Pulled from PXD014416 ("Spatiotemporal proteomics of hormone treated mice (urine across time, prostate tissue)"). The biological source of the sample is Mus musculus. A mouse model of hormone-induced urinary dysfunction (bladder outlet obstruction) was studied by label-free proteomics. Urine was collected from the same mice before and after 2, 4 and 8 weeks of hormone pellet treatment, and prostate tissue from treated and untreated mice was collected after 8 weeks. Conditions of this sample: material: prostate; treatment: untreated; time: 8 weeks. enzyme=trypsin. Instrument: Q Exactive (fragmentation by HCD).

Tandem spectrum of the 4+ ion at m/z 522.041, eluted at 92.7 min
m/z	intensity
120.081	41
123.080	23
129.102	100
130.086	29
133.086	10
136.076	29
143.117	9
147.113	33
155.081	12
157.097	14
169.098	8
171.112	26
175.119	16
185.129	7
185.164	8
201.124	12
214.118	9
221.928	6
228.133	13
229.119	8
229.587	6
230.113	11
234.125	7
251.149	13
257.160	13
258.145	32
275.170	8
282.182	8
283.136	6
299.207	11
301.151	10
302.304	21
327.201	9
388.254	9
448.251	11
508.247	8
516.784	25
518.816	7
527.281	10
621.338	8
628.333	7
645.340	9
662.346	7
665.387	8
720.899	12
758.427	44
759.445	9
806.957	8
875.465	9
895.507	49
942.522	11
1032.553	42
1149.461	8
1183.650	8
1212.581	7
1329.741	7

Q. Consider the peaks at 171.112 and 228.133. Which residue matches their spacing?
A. The difference is 57.021, which corresponds to glycine (G), residue mass 57.021.

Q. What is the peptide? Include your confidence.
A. LGGVEATQALIHHLQELQK
ID confidence: 0.99

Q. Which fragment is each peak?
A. 129.102 is y1-H2O, 895.507 is y7, 758.427 is y6, 1032.553 is y8, 147.113 is y1, 258.145 is y2-NH3, 130.086 is y1-NH3, 171.112 is b2, 516.784 is y8^2, 157.097 is GV internal, 257.160 is y2-H2O, 228.133 is b3, 251.149 is IH internal, 720.899 is b14^2, 201.124 is VE-CO internal, 299.207 is a4, 448.251 is y7^2, 230.113 is TQ internal, 301.151 is ATQ internal, 527.281 is b6, 143.117 is a2, 214.118 is GGV internal, 327.201 is b4, 388.254 is y3, 275.170 is y2, 665.387 is y11^2, 229.119 is VE internal, 508.247 is HLQE internal, 1329.741 is y11, 628.333 is b7, 185.129 is AL internal

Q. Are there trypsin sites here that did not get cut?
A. Count: 0.

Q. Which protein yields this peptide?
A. Apolipoprotein F (Apof, Q91V80), residues 104 to 122.